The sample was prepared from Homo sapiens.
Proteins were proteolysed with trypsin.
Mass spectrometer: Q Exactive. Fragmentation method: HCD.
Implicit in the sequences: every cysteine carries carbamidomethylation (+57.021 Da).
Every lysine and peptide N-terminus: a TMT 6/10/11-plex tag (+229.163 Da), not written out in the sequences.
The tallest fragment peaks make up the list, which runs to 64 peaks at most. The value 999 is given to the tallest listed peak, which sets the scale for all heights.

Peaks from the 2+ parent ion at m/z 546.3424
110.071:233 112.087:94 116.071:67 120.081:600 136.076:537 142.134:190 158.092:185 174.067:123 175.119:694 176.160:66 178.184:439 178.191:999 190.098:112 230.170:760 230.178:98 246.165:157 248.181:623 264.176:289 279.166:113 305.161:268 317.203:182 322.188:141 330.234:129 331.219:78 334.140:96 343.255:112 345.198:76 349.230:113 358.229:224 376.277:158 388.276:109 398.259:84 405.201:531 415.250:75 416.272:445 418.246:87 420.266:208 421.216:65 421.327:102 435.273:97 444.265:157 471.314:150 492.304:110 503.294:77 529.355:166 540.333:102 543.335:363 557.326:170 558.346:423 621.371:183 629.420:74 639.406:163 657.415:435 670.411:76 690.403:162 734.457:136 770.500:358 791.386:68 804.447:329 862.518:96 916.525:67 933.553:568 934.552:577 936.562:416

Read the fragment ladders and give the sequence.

In neutral form, the 2+ precursor at m/z 546.3424 has a mass of 1090.670 Da.

The y series goes from the C-terminus, and its starting value is water plus a proton (19.018):
y1 175.119: +156.101 = R
y2 322.188: +147.069 = F
y3 435.273: +113.085 = L/I
y? 621.371: +186.098 = possibly W, or S + V (order not shown)
y? 734.457: +113.086 = L/I
Gap between the last y ion and the whole peptide (MH+): 357.22 = Q with the terminal +229.16

b series, read from the N-terminus, starting from a proton (1.007):
b1 358.229: +357.222 = Q with the terminal +229.16
b2 471.314: +113.085 = L/I
b3 558.346: +87.032 = S
b4 657.415: +99.069 = V
b5 770.500: +113.085 = L/I
Last b ion to whole peptide (MH+, less water): 303.17 = possibly F + R (order not shown)

Sequence matched: QLSVLFR (theoretical mass 1090.670 Da). The ladders do not distinguish L from I.

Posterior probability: 99%
Ion assignments: 230.170 (whole tag), 175.119 (y1+), 120.081 (imm. F), 657.415 (b4+), 558.346 (b3+), 770.500 (b5+), 305.161 (y2-NH3+), 358.229 (b1+), 158.092 (y1-NH3+), 621.371 (y5+), 639.406 (b4-H2O+), 471.314 (b2+), 322.188 (y2+), 734.457 (y6+), 330.234 (a1+), 540.333 (b3-H2O+), 435.273 (y3+), 112.087 (imm. R-NH3), 418.246 (y3-NH3+), 629.420 (a4+)